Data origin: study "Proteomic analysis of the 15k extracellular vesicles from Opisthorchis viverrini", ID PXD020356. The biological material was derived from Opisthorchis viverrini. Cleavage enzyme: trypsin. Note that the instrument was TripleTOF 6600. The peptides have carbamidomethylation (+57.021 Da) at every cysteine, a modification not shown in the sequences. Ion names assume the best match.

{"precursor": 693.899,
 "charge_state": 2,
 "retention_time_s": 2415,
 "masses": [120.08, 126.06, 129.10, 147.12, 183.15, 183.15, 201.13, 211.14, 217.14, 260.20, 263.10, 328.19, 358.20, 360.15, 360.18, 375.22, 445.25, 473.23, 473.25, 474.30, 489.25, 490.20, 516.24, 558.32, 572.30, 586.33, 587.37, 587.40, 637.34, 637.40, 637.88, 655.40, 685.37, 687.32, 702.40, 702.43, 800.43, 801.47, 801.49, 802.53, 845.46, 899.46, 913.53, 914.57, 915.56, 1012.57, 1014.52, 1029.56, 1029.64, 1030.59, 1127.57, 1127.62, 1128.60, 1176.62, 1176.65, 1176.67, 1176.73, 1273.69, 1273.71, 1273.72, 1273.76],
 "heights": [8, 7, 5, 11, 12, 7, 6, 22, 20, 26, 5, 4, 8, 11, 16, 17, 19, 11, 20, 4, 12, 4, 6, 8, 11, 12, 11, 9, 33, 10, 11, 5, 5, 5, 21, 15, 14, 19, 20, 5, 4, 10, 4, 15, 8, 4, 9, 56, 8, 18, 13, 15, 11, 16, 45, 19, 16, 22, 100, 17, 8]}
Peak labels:
| m/z | ion |
|---|---|
| 120.08 | F immonium |
| 211.14 | b2+ |
| 263.10 | internal-FD |
| 328.19 | internal-DIV |
| 358.20 | y3-NH3+ |
| 375.22 | y3+ |
| 445.25 | a4+ |
| 473.25 | b4+ |
| 474.30 | y4+ |
| 572.30 | internal-PFDIV |
| 586.33 | b5+ |
| 587.37 | y5+ |
| 685.37 | y6-NH3+ |
| 702.40 | y6+ |
| 800.43 | b7+ |
| 801.47 | y7+ |
| 914.57 | y8+ |
| 1012.57 | b9+ |
| 1029.56 | y9+ |
| 1127.62 | b10+ |
| 1176.65 | y10+ |
| 1273.71 | y11+ |
Leading candidate: IPFDIVDLVDLK (confidence 0.99)
PTMs: none
Calculated monoisotopic mass: 1385.7806 Da
Bonds covered: 10 of 11
Neutral mass: 1385.783 Da